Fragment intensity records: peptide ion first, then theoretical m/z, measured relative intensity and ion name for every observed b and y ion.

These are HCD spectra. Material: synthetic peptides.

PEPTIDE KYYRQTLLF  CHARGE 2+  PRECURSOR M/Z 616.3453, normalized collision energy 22
* 166.086/5 <y(1)>
* 279.170/10 <y(2)>
* 292.166/3 <b(2)>
* 477.264/23 <b(7) 2+>
* 533.806/100 <b(8) 2+>
* 840.436/2 <b(6)>
* 940.525/9 <y(7)>
* 953.520/14 <b(7)>
* 1066.604/5 <b(8)>
* 1103.588/18 <y(8)>

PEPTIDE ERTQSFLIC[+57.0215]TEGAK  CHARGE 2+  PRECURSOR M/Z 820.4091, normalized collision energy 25
* 147.113/43 <y(1)>
* 218.150/13 <y(2)>
* 275.171/93 <y(3)>
* 286.151/12 <b(2)>
* 404.214/17 <y(4)>
* 505.262/27 <y(5)>
* 665.292/70 <y(6)>
* 711.838/25 <b(12) 2+>
* 749.358/10 <b(6)>
* 755.888/97 <y(13) 2+>
* 778.376/37 <y(7)>
* 862.442/53 <b(7)>
* 891.460/22 <y(8)>
* 975.526/100 <b(8)>
* 1038.529/15 <y(9)>
* 1125.561/11 <y(10)>
* 1135.556/33 <b(9)>
* 1236.604/24 <b(10)>
* 1354.667/17 <y(12)>
* 1365.647/83 <b(11)>
* 1422.668/29 <b(12)>
* 1493.705/54 <b(13)>

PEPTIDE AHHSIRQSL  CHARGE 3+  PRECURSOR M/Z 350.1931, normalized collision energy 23
* 110.071/12 <imm(H)>
* 132.102/38 <y(1)>
* 209.103/60 <b(2)>
* 219.134/15 <y(2)>
* 346.162/29 <b(3)>
* 351.693/12 <b(6) 2+>
* 415.723/46 <b(7) 2+>
* 420.738/22 <y(7) 2+>
* 459.239/100 <b(8) 2+>
* 489.267/58 <y(8) 2+>
* 503.294/47 <y(4)>
* 703.410/15 <y(6)>